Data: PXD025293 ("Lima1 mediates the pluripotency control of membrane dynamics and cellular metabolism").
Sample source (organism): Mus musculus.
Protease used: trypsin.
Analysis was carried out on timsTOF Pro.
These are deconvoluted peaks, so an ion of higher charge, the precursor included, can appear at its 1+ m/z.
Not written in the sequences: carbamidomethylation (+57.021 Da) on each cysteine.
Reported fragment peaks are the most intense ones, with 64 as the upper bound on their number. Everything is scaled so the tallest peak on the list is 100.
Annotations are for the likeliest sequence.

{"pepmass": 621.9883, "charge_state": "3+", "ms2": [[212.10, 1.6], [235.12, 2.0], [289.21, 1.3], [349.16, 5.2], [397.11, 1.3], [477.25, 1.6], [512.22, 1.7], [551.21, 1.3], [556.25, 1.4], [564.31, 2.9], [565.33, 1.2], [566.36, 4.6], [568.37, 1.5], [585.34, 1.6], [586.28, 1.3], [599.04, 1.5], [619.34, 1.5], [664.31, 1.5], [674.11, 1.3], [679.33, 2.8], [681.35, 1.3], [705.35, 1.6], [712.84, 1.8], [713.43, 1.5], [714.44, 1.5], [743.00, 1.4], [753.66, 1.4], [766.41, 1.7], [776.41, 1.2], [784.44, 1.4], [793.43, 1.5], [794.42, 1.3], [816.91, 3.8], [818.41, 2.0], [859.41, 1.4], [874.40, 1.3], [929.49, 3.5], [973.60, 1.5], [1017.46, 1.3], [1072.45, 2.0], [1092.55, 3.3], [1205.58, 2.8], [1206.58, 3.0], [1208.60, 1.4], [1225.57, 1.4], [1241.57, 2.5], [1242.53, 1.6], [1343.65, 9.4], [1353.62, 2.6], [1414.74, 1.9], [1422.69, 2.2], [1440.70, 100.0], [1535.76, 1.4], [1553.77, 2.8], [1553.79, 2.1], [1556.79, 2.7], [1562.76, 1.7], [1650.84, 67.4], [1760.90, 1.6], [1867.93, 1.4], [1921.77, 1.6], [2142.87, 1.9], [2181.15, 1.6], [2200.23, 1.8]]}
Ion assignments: 564.31 is y4, 679.33 is y5 +D, 929.49 is y7 +HI, 1092.55 is y8 +Y, 1206.58 is y9 +N, 1343.65 is y10 +H, 1440.70 is y11 +P, 1553.79 is y12 +L, 1650.84 is y13 +P, 1422.69 is y11-18, 1535.76 is y12-18, 816.91 is y13-18^2+, 349.16 is internal PHN, 512.22 is internal PHNY
Candidates, best first:
1. NVPLPHNYHIDFEIR: 99%
Modified residues: none
Theoretical neutral mass: 1862.9428 Da
Precursor error: +0.2 ppm
Bonds covered: 9 of 14
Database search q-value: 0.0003
Measured neutral mass: 1862.943 Da